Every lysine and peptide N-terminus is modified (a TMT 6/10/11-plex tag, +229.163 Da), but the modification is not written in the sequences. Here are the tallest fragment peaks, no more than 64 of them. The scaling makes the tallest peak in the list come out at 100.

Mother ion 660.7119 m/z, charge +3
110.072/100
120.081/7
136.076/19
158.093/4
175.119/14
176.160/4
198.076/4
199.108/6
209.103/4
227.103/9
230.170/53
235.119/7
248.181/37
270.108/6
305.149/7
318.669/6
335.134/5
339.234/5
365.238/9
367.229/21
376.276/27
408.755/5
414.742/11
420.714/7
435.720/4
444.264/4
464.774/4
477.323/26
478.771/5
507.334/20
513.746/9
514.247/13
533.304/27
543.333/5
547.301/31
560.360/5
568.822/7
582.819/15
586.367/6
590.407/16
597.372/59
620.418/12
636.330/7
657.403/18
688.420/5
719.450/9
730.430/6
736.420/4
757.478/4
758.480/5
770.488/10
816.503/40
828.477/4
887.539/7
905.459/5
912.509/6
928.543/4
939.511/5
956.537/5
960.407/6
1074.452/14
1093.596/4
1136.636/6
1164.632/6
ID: VDRLDGAHAPELTK
Match probability: 99%
Mods: only the fixed ones
Molecular formula: C81[13C]8H148N22[15N]2O26
Monoisotopic mass: 1979.1206 Da
Precursor mass error: -3.4 ppm
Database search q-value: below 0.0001
Precursor neutral mass: 1979.114 Da
Residues the ladder does not order: V1-D2, R3-D5, G6-A7
Peak identities: 376.276 is y(1), 477.323 is y(2), 590.407 is y(3), 719.450 is y(4), 816.503 is y(5), 408.755 is y(5)(2+), 887.539 is y(6), 444.264 is b(2), 828.477 is b(5), 414.742 is b(5)(2+), 956.537 is b(7), 478.771 is b(7)(2+), 1093.596 is b(8), 547.301 is b(8)(2+), 1164.632 is b(9), 582.819 is b(9)(2+), 939.511 is b(7)-17, 928.543 is a(7), 1136.636 is a(9), 110.072 is immonium H, 230.170 is tag ion

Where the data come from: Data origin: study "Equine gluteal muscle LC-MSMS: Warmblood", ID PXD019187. This one is from Equus caballus. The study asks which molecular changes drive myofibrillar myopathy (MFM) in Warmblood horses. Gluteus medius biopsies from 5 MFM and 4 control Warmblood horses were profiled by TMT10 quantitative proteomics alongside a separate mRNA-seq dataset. Sample details: strain: Warmblood; material: gluteus medius muscle; mixed groups: myofibrillar myopathy and control horses in one TMT10 set; extract: RIPA buffer protein extract, tryptic peptides. Peptides were generated by digestion with trypsin. Mass spectrometer: Q Exactive HF.